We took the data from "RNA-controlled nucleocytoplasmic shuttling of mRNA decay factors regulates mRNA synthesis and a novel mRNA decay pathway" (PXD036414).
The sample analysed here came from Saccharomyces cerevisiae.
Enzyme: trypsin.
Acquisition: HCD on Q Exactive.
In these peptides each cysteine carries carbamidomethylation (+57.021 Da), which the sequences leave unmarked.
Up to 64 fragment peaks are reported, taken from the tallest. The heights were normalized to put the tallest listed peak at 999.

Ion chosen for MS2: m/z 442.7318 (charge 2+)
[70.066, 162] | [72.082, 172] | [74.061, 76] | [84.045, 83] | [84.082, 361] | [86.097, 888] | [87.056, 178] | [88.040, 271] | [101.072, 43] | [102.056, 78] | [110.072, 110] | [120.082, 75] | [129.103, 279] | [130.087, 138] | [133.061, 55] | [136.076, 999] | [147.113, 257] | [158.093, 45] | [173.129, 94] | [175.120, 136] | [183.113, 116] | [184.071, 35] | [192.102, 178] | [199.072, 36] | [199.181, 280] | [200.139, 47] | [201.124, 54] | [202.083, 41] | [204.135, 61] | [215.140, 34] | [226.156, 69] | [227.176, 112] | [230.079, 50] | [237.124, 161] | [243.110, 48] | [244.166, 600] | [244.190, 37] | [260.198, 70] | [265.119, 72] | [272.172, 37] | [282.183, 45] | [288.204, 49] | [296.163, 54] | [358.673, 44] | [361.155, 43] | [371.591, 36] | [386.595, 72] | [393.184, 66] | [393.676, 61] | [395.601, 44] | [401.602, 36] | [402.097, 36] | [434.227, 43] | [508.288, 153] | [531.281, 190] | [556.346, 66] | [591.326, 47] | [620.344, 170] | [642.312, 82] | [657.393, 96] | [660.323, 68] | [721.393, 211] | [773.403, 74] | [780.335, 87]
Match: YTNM(+15.99)VIK
Probability correct: 0.95
Alternatives: none close
Theoretical neutral mass: 883.4473 Da; Mass error: +1.9 ppm; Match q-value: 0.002; Taxon: Saccharomyces cerevisiae; Measured neutral mass: 883.449 Da
Fragment ions:
immonium V 72.082
immonium T 74.061
immonium K-NH3 84.082
immonium L/I 86.097
immonium N 87.056
y1-H2O 129.103
y1-NH3 130.087
immonium Y 136.076
y1 147.113
a2 237.124
y2 260.198
b2 265.119
b3-H2O 361.155
y5-CH4SO 556.346
y5 620.344
y6-CH4SO 657.393
y6 721.393